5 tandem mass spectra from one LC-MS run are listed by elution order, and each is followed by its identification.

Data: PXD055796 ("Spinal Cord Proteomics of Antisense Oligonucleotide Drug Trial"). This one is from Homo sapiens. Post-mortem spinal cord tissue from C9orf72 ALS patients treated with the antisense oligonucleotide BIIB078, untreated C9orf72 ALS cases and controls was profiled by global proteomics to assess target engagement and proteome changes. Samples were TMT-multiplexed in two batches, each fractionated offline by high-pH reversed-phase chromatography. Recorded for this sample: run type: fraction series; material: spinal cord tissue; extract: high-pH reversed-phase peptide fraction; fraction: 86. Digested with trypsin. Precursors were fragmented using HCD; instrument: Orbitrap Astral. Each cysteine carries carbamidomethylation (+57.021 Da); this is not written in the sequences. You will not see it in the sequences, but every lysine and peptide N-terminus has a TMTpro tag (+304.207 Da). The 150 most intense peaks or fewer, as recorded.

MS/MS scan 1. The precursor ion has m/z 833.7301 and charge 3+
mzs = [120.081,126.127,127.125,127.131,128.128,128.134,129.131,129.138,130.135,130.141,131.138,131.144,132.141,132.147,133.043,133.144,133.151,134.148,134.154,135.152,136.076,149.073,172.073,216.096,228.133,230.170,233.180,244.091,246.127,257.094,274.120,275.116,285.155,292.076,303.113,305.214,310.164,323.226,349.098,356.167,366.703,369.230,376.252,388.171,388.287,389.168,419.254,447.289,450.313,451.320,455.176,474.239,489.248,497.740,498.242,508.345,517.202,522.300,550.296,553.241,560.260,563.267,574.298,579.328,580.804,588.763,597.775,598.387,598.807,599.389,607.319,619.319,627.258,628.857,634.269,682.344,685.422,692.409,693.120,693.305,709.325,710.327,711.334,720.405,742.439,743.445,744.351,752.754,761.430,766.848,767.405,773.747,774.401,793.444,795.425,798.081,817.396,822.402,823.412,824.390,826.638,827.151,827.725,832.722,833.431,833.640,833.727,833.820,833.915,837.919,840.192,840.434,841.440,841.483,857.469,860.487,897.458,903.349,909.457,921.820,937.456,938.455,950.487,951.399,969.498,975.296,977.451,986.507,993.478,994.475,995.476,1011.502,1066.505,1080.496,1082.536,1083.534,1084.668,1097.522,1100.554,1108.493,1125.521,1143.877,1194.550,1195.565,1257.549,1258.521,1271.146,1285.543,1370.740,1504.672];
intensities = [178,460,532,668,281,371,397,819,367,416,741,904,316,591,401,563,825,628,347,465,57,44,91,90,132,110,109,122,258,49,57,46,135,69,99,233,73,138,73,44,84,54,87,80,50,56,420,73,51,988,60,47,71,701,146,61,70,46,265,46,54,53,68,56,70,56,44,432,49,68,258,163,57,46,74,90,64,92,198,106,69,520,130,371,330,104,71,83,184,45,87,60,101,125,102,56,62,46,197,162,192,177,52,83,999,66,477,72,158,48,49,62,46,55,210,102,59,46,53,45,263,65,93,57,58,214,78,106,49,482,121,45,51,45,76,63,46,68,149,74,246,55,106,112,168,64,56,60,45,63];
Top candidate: NMCLNGMCINEDGSFK at M+1 (prob. 0.99)
Elemental formula: C91[13C]14H170N24[15N]4O33S4
Neutral mass: 2498.168 Da (M+1 peak)
What each peak is: 451.320 y1, 131.144 reporter, 133.151 reporter, 129.138 reporter, 131.138 reporter, 127.131 reporter, 134.148 reporter, 132.147 reporter, 133.144 reporter, 127.125 reporter, 710.327 b3, 994.475 b6, 135.152 reporter, 126.127 reporter, 598.387 y2, 419.254 b1, 130.141 reporter, 133.043 Imm-C(cam), 129.131 reporter, 128.134 reporter, 130.135 reporter, 134.154 reporter, 742.439 y4, 132.141 reporter, 128.128 reporter, 550.296 b2, 937.456 b5, 246.127 CL-CO internal, 607.319 y8++, 1125.521 b7, 305.214 cleaved tag, 857.469 y5, 823.412 b4, 120.081 Imm-F, 1257.549 a8, 1100.554 y7, 285.155 LNG internal, 228.133 LN internal, 711.334 b3 13C, 244.091 NE internal, 995.476 b6 13C, 986.507 y6, 693.305 b3-NH3, 743.445 y4 13C, 303.113 NGM internal, 172.073 NG internal, 216.096 NE-CO internal, 977.451 b6-NH3, 1082.536 y7-H2O, 1108.493 b7-NH3, 349.098 GMC internal, 744.351 y10-NH3++, 292.076 MC internal, 599.389 y2 13C, 1097.522 a7, 938.455 b5 13C, 685.422 y3, 1083.534 y7-H2O 13C, 840.434 y5-NH3, 1285.543 b8, 274.120 CL internal, 909.457 a5, 827.725 precursor-NH3+++, 598.807 y8-NH3++, 841.440 y5-NH3 13C, 522.300 a2

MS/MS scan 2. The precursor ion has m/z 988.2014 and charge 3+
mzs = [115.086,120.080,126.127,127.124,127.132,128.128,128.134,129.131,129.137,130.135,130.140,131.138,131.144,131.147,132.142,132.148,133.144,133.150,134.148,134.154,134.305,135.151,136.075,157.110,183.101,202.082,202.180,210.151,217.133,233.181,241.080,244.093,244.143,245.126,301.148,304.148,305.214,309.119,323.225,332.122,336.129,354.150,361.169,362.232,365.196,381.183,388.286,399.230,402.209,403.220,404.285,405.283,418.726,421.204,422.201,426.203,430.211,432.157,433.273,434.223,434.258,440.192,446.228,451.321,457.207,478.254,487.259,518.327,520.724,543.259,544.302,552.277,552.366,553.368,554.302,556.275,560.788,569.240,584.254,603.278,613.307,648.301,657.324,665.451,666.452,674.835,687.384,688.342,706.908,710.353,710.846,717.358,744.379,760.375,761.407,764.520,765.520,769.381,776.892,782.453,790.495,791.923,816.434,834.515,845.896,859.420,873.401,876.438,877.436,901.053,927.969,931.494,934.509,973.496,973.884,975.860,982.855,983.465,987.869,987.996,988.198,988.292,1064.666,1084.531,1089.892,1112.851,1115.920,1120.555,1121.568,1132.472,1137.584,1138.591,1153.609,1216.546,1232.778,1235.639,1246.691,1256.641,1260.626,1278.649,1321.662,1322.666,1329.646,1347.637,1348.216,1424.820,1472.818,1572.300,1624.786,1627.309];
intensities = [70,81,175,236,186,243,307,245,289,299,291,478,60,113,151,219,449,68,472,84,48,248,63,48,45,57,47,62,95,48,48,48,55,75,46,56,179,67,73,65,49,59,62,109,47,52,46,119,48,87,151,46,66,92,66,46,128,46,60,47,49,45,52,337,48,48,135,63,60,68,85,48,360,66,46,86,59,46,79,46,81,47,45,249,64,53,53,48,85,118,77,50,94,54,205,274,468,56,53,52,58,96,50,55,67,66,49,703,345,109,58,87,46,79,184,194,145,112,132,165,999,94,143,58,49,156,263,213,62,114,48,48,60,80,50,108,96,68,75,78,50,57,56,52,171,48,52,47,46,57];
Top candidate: VNNEDPFRSATSSSVSNVVITK at M+3 (prob. 0.98)
Elemental formula: C115[13C]14H213N31[15N]4O43
Protein match: Epidermal growth factor receptor substrate 15 (EPS15, P42566)
Neutral mass: 2961.582 Da (M+3 peak)
What each peak is: 876.438 b5, 131.138 reporter, 134.148 reporter, 765.520 y4 13C, 133.144 reporter, 552.366 y2, 877.436 b5 13C, 451.321 y1, 128.134 reporter, 130.135 reporter, 130.140 reporter, 129.137 reporter, 764.520 y4, 665.451 y3, 135.151 reporter, 129.131 reporter, 128.128 reporter, 127.124 reporter, 132.148 reporter, 1120.555 b7, 761.407 b4, 127.132 reporter, 305.214 cleaved tag, 126.127 reporter, 132.142 reporter, 404.285 b1, 1064.666 y7, 131.147 reporter, 983.465 b16-NH3++, 744.379 b4-NH3, 134.154 reporter, 120.080 Imm-F, 973.496 b6, 1278.649 y21++, 133.150 reporter, 553.368 y2 13C, 859.420 b5-NH3, 666.452 y3 13C, 518.327 b2, 361.169 SSSV internal, 131.144 reporter, 1424.820 y11, 301.148 VSN internal

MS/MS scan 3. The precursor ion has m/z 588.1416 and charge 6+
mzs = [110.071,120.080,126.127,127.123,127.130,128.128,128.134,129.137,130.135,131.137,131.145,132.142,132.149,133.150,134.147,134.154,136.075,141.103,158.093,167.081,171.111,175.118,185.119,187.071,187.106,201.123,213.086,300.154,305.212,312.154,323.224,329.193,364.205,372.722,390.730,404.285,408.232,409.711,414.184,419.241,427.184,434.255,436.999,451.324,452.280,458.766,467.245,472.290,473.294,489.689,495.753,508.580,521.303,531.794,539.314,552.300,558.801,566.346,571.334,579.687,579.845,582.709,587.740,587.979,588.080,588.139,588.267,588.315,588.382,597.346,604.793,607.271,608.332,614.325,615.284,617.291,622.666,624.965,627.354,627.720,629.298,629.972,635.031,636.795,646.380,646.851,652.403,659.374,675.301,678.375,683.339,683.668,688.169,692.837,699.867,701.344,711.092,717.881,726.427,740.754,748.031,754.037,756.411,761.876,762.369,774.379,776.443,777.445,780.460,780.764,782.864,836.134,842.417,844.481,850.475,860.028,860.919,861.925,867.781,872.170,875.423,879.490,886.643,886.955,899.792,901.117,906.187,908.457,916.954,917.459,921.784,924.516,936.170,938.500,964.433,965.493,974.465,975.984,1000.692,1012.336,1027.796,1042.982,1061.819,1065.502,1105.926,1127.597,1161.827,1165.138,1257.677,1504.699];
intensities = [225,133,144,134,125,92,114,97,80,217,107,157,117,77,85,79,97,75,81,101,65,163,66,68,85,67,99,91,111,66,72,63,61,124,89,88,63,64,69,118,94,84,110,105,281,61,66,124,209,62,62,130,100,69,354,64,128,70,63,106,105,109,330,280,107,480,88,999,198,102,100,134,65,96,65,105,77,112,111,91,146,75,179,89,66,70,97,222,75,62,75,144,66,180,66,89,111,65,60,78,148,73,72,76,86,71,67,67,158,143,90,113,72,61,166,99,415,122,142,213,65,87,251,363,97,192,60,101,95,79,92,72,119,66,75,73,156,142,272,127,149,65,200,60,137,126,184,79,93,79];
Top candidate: FSLQGELLAPDVDLPTHLGLHHHGEEAER at M+2 (prob. 0.90)
Elemental formula: C150[13C]7H242N42[15N]2O48
Protein match: RNA polymerase II-associated protein 1 (RPAP1, Q9BWH6)
Neutral mass: 3522.806 Da (M+2 peak)
What each peak is: 539.314 b2, 452.280 b1, 110.071 Imm-H, 131.137 reporter, 692.837 y12++, 175.118 y1, 780.460 b4, 132.142 reporter, 974.465 y17++, 126.127 reporter, 127.123 reporter, 120.080 Imm-F, 127.130 reporter, 132.149 reporter, 128.134 reporter, 305.212 cleaved tag, 131.145 reporter, 908.457 y16-NH3++, 521.303 b2-H2O, 129.137 reporter, 652.403 b3, 916.954 y16++, 128.128 reporter, 134.147 reporter, 158.093 y1-NH3, 130.135 reporter, 134.154 reporter, 917.459 y16++ 13C, 1504.699 y13-NH3, 133.150 reporter, 964.433 y8, 414.184 y7++

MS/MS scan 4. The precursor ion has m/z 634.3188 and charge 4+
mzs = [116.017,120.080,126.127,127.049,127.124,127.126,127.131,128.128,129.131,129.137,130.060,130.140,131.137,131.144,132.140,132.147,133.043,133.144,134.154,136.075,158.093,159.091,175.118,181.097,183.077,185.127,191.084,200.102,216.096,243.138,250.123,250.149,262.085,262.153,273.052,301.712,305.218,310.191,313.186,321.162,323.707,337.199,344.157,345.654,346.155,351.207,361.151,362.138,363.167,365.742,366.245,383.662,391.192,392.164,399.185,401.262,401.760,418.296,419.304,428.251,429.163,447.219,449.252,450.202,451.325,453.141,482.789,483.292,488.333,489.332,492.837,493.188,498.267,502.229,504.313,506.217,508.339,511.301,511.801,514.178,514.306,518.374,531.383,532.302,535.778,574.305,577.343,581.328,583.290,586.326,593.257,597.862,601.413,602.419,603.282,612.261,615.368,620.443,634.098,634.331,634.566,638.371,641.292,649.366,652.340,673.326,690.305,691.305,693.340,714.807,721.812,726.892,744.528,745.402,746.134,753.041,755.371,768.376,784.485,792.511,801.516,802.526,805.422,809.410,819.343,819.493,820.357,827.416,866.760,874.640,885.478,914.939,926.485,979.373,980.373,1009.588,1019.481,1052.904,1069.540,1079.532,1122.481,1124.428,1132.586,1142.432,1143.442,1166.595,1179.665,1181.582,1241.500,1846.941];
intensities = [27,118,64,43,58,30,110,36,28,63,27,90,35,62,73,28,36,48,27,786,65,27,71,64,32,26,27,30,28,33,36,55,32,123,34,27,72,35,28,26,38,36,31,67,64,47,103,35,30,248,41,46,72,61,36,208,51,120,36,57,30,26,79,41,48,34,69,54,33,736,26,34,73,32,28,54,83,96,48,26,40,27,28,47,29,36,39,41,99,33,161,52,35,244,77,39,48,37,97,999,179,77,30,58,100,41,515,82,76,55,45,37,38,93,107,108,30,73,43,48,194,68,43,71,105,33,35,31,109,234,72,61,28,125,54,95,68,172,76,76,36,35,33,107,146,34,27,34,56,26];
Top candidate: LAIQAYGASIVYCEPSDESR at M+1 (prob. 0.99)
Elemental formula: C104[13C]7H174N26[15N]2O37S
Protein match: Serine racemase (SRR, Q9GZT4)
Neutral mass: 2533.246 Da (M+1 peak)
What each peak is: 136.075 Imm-Y, 489.332 b2, 690.305 y6, 602.419 b3, 801.516 b5, 593.257 y5, 1143.442 y9 13C, 979.373 y8, 262.153 y2, 418.296 b1, 127.131 reporter, 1142.432 y9, 819.343 y7, 130.140 reporter, 691.305 y6 13C, 132.140 reporter, 391.192 y3, 175.118 y1, 802.526 b5 13C, 345.654 y6++, 158.093 y1-NH3, 126.127 reporter, 346.155 y6++ 13C, 129.137 reporter, 131.144 reporter, 127.124 reporter, 1241.500 y10, 506.217 y4, 980.373 y8 13C, 133.144 reporter, 784.485 b5-NH3, 133.043 Imm-C(cam), 128.128 reporter, 1124.428 y9-H2O, 131.137 reporter, 453.141 YCE internal, 200.102 QA internal, 127.126 reporter, 429.163 EPSD internal, 363.167 QAY internal, 216.096 GAS internal, 129.131 reporter, 313.186 AIQ internal, 132.147 reporter, 134.154 reporter, 1179.665 b9, 185.127 AI internal

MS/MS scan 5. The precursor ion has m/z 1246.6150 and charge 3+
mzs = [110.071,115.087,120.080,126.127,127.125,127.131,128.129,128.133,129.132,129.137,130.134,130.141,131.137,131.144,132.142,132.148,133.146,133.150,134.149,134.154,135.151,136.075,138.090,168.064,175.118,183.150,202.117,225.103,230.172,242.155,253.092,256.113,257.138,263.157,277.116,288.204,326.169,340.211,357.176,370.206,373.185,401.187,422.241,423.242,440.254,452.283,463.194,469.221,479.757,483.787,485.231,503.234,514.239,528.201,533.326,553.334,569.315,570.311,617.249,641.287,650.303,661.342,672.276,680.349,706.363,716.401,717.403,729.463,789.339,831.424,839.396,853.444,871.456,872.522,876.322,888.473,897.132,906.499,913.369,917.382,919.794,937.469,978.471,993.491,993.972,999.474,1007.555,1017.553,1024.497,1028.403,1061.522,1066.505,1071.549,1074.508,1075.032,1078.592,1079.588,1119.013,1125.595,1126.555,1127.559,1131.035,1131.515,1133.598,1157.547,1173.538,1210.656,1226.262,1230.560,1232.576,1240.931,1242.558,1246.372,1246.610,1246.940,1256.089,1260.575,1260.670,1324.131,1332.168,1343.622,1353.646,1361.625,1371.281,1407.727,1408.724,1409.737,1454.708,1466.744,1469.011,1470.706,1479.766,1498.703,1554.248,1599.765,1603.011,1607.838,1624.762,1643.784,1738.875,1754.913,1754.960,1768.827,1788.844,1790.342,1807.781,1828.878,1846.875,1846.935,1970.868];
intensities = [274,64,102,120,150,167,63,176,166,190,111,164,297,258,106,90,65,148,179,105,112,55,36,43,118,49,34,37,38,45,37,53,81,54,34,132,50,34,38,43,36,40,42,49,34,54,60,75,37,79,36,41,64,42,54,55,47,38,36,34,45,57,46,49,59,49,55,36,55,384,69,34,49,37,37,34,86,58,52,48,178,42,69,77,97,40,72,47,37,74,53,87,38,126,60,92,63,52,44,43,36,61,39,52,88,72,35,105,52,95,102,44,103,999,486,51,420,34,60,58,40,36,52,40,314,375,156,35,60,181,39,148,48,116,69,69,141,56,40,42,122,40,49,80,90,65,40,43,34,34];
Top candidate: FTYDQDGEPIQTFHFQAPTMATYQVVELR at M+1 (prob. 0.99)
Elemental formula: C164[13C]7H251N39[15N]2O51S
Protein match: SUN domain-containing protein 2 (SUN2, Q9UH99)
Neutral mass: 3736.823 Da (M+1 peak)
What each peak is: 1260.575 b8, 831.424 b4, 1408.724 y12 13C, 1407.727 y12, 131.137 reporter, 110.071 Imm-H, 131.144 reporter, 129.137 reporter, 134.149 reporter, 128.133 reporter, 127.131 reporter, 129.132 reporter, 130.141 reporter, 1409.737 y12 13C2, 127.125 reporter, 133.150 reporter, 288.204 y2, 1074.508 b6, 126.127 reporter, 175.118 y1, 135.151 reporter, 130.134 reporter, 132.142 reporter, 134.154 reporter, 120.080 Imm-F, 1232.576 a8, 1078.592 y9, 132.148 reporter, 1007.555 y8, 133.146 reporter, 514.239 QTFH internal, 128.129 reporter, 1079.588 y9 13C, 1332.168 y23++, 906.499 y7, 553.334 b2, 717.403 b3 13C, 136.075 Imm-Y, 452.283 b1, 1061.522 y18-NH3++, 1256.089 b19-NH3++, 716.401 b3, 1242.558 b8-H2O, 1846.875 b13, 937.469 y16-NH3++, 401.187 APTM internal, 1828.878 b13-H2O, 1470.706 b10, 1131.515 b7, 440.254 PIQT internal